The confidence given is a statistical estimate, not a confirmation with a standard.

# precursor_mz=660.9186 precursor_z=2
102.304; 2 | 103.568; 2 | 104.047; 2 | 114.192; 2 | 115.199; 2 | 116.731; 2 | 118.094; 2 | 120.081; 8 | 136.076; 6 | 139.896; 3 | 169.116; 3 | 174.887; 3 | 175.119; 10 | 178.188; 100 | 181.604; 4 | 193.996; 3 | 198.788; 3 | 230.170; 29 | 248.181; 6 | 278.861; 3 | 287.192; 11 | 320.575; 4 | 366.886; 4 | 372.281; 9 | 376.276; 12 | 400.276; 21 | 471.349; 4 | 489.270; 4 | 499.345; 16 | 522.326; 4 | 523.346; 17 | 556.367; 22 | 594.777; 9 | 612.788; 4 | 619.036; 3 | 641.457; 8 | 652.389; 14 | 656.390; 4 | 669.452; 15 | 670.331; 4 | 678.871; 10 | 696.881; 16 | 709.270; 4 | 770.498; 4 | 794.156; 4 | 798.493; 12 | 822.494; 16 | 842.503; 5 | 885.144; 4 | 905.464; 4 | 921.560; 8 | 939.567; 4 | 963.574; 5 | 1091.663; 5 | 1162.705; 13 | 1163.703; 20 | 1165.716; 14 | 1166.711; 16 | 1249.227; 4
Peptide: (+229.16)-GLVGIEFK(+229.16)
How sure: confident
Modifications: a TMT 6/10/11-plex tag on the N-terminus and a TMT 6/10/11-plex tag on K8; Precursor mass error: +0.6 ppm; Bonds covered: 7 of 7; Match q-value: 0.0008; From protein: Desmoplakin (DSP, P15924); Residues: 2319-2326; Protein's organism: Homo sapiens
Ion assignments:
376.276,y1
523.346,y2
652.389,y3
822.494,y5
921.560,y6
287.192,b1
400.276,b2
499.345,b3
556.367,b4
669.452,b5
798.493,b6
372.281,a2
471.349,a3
641.457,a5
770.498,a6
120.081,F immonium
230.170,cleaved tag

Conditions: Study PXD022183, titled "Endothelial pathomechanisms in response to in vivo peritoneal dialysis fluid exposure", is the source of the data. Organism(s): Homo sapiens. Digestion protease: trypsin. The instrument in this experiment was Q Exactive; ions were fragmented by HCD.